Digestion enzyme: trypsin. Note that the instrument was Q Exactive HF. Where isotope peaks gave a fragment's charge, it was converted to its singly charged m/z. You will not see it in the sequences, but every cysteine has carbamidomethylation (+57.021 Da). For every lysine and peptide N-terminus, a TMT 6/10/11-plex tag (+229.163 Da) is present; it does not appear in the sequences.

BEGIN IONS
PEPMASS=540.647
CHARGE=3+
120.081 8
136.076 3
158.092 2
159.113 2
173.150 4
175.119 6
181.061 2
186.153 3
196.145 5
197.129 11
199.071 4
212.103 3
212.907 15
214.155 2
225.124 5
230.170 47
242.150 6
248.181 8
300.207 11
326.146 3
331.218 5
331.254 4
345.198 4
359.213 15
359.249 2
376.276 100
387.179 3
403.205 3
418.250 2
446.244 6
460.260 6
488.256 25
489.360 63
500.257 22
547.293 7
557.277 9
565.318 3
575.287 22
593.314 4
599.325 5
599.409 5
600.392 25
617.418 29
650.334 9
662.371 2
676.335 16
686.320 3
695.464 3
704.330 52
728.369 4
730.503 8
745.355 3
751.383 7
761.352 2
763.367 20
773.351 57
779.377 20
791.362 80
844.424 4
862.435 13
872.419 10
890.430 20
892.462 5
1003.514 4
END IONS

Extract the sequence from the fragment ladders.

Neutral mass 1618.919 Da (precursor m/z 540.647, 3+).

Reading the y ions from the C-terminus, with water plus a proton (19.018) as the start:
y1 376.276: +357.258 = K(+229.16)
y2 489.360: +113.084 = L/I
y3 617.418: +128.058 = Q
y4 730.503: +113.085 = L/I
From the final y ion to the full peptide (MH+): 889.42 = a gap, left open

b series (read from the N-terminus; start 1.007, a proton):
b1 359.213: +358.206 = E with the terminal +229.16
b2 488.256: +129.043 = E
b3 575.287: +87.031 = S
b4 704.330: +129.043 = E
b5 791.362: +87.032 = S
b6 890.430: +99.068 = V
b7 1003.514: +113.084 = L/I
What is left from the last b ion to MH+ less water: 598.40 = a gap, left open

Answer: the peptide is EESESVLQLK, with calculated mass 1618.918 Da. Telling L from I takes more than these masses.

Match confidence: 0.99
Peak assignments:
| m/z | ion |
|---|---|
| 376.276 | y_1 |
| 489.360 | y_2 |
| 617.418 | y_3 |
| 730.503 | y_4 |
| 359.213 | b_1 |
| 488.256 | b_2 |
| 575.287 | b_3 |
| 704.330 | b_4 |
| 791.362 | b_5 |
| 890.430 | b_6 |
| 1003.514 | b_7 |
| 359.249 | y_1-NH3 |
| 599.409 | y_3-H2O |
| 600.392 | y_3-NH3 |
| 557.277 | b_3-H2O |
| 686.320 | b_4-H2O |
| 773.351 | b_5-H2O |
| 872.419 | b_6-H2O |
| 331.218 | a_1 |
| 460.260 | a_2 |
| 547.293 | a_3 |
| 676.335 | a_4 |
| 763.367 | a_5 |
| 862.435 | a_6 |
| 214.155 | int(LQ-CO) |
| 242.150 | int(LQ) |
| 230.170 | whole tag |